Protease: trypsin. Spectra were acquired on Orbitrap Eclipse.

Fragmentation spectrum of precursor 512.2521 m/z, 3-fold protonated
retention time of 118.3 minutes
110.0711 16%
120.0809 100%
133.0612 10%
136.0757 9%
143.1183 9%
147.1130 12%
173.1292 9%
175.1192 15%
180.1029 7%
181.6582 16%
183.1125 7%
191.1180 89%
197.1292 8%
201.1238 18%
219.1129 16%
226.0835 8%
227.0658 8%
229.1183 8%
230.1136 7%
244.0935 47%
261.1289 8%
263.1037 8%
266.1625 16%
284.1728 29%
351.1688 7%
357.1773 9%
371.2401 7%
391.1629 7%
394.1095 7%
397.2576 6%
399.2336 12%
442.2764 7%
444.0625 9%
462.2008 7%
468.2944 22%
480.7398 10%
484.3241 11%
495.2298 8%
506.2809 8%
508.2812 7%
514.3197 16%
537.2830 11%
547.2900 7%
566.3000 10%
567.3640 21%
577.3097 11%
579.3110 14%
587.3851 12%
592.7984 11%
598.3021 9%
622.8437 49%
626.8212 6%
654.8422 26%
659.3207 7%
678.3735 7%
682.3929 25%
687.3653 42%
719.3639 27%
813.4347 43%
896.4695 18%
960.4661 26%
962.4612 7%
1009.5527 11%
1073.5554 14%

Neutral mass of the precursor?
1533.734 Da, obtained as 3 × (m/z − 1.00728).

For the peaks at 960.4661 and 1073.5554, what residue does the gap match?
The distance between the peaks is 113.0893, which fits the residue mass of leucine or isoleucine (L/I), 113.0841.

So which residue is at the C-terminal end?
Lysine, symbol K.

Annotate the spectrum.
147.1130 [y1 +K]; 284.1728 [y2 +H]; 397.2576 [y3 +L]; 468.2944 [y4 +A]; 567.3640 [y5 +V]; 682.3929 [y6 +D]; 813.4347 [y7 +M]; 960.4661 [y8 +M[Oxidation]]; 480.7398 [y8^2]; 1073.5554 [y9 +I]; 537.2830 [y9^2]; 219.1129 [b2 +AF]; 462.2008 [b4 +DQ]; 266.1625 [y2-H2O]; 896.4695 [y8-CH4SO]; 1009.5527 [y9-CH4SO]; 592.7984 [y10-NH3^2]; 191.1180 [a2]; 244.0935 [int(DQ)]; 261.1289 [int(IM[Oxidation])]; 263.1037 [int(FD)]; 357.1773 [int(DQI)]; 391.1629 [int(FDQ)]; 394.1095 [int(M[Oxidation]MD)]; 110.0711 [Imm-H]; 120.0809 [Imm-F]

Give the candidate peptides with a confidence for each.
AFDQIM[Oxidation]MDVALHK (near certain, 98%)

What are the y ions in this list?
y1, y2, y3, y4, y5, y6, y7, y8 and y9.

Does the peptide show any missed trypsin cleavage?
Zero.

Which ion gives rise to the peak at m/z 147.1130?
The ion at m/z 147.1130 is y1, corresponding to the last residue (K), charge 1+.